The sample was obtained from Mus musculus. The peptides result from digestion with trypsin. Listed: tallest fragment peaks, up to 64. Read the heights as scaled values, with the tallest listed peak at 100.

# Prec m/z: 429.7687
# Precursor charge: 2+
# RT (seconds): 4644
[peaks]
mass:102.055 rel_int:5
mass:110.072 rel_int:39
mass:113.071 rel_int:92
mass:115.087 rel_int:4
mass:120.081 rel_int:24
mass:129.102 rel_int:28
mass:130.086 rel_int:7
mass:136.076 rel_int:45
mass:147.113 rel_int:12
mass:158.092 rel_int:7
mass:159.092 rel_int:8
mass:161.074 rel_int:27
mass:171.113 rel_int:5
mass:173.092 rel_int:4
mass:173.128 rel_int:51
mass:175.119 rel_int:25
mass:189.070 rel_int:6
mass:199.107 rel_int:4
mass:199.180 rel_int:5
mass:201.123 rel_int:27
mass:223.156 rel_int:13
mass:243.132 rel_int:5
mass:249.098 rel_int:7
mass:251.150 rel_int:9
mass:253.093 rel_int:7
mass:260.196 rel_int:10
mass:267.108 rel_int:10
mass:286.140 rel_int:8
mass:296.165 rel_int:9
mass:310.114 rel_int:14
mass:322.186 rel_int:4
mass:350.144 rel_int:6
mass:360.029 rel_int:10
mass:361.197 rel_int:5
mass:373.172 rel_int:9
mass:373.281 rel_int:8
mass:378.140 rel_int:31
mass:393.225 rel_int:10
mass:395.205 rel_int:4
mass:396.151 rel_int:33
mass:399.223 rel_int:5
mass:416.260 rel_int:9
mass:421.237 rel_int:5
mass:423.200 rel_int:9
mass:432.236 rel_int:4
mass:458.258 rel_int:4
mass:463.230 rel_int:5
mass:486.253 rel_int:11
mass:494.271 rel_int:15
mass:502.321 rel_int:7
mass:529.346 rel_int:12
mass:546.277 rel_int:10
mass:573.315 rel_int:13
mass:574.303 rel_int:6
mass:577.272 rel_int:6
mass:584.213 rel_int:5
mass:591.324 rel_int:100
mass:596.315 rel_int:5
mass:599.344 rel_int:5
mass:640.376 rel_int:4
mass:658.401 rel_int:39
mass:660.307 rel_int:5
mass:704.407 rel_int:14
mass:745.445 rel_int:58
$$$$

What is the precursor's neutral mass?
First m/z − 1.00728, then × 2: 857.523 Da.

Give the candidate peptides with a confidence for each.
ISGVELLK
Match probability: 99%

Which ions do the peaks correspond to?
745.445 -> y(7) | 173.128 -> a(2) | 129.102 -> y(1)-H2O | 201.123 -> b(2) | 147.113 -> y(1) | 486.253 -> b(5) | 260.196 -> y(2) | 373.172 -> SGVE internal | 373.281 -> y(3) | 286.140 -> GVE internal | 502.321 -> y(4) | 130.086 -> y(1)-NH3 | 399.223 -> GVEL internal | 102.055 -> imm(E) | 599.344 -> b(6) | 458.258 -> a(5)

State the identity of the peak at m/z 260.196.
m/z 260.196 is assigned as y(2), that is, the last 2 residues (LK), charge 1+.

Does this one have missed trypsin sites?
None.

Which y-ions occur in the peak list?
y1, y2, y3, y4 and y7.

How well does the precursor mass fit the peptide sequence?
From the calculated m/z, 429.7684, an error of +0.7 ppm follows.